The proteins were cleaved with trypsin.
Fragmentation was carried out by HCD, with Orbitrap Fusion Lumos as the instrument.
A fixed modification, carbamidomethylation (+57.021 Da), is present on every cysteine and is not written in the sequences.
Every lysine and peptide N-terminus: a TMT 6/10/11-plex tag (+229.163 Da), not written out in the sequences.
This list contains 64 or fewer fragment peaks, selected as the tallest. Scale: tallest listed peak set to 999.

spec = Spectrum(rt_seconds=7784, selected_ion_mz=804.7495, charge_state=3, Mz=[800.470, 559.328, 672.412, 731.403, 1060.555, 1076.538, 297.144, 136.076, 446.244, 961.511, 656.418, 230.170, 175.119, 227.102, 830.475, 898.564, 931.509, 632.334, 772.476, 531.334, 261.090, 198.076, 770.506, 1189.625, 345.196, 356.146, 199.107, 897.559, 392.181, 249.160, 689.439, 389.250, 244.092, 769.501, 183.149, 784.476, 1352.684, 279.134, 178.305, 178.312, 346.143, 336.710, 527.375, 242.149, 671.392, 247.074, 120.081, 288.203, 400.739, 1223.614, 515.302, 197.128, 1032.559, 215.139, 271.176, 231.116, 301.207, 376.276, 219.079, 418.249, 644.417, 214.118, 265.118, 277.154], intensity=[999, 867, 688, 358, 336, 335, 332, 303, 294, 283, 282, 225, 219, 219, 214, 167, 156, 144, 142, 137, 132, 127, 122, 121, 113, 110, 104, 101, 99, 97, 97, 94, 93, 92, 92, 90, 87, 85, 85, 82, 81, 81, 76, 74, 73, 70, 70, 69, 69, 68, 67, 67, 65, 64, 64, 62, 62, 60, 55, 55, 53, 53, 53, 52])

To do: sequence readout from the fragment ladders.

A precursor at m/z 804.7495 with charge 3+ means a neutral mass of 2411.227 Da.

y series, reading in from the C-terminus, initial value water plus a proton (19.018):
y1 175.119: +156.101 = R
y2 288.203: +113.084 = L/I
y3 389.250: +101.047 = T
y5 632.334: +243.084 = a gap (could be D + Q, or E + N, or G + W, in either order)
y6 731.403: +99.069 = V
y7 830.475: +99.072 = V
y8 961.511: +131.036 = M
y9 1076.538: +115.027 = D
y10 1189.625: +113.087 = L/I
y11 1352.684: +163.059 = Y
MH+ exceeds the last y ion by 1059.55, corresponding to a gap, left open

b ladder as read from the N-terminus, with a proton (1.007) as the base:
b1 345.196: +344.189 = D with the terminal +229.16
b2 446.244: +101.048 = T
b3 559.328: +113.084 = L/I
b4 672.412: +113.084 = L/I
b5 800.470: +128.058 = Q
b6 931.509: +131.039 = M
b7 1060.555: +129.046 = E
b8 1223.614: +163.059 = Y

Sequence with mass gaps: DTLLQMEYLDMVV[243.084 Da]TLR. I and L are not distinguished.

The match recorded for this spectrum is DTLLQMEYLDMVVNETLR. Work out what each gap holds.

243.084: NE, 243.086 by calculation
Peptide mass: 2411.228 Da (calculated).

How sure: very strong, 99%
Assignments: 136.076 (imm Y); 175.119 (y1); 197.128 (TL-H2O internal); 214.118 (VN internal); 215.139 (TL internal); 219.079 (DM-CO internal); 230.170 (cleaved tag); 231.116 (MV internal); 242.149 (LQ internal); 244.092 (NE internal); 247.074 (DM internal); 249.160 (YL-CO internal); 261.090 (ME internal); 271.176 (y2-NH3); 277.154 (YL internal); 288.203 (y2); 345.196 (b1); 346.143 (DMV internal); 389.250 (y3); 392.181 (YLD internal); 418.249 (a2); 446.244 (b2); 531.334 (a3); 559.328 (b3); 632.334 (y5); 644.417 (a4); 672.412 (b4); 731.403 (y6); 772.476 (a5); 800.470 (b5); 830.475 (y7); 931.509 (b6); 961.511 (y8); 1032.559 (a7); 1060.555 (b7); 1076.538 (y9); 1189.625 (y10); 1223.614 (b8); 1352.684 (y11)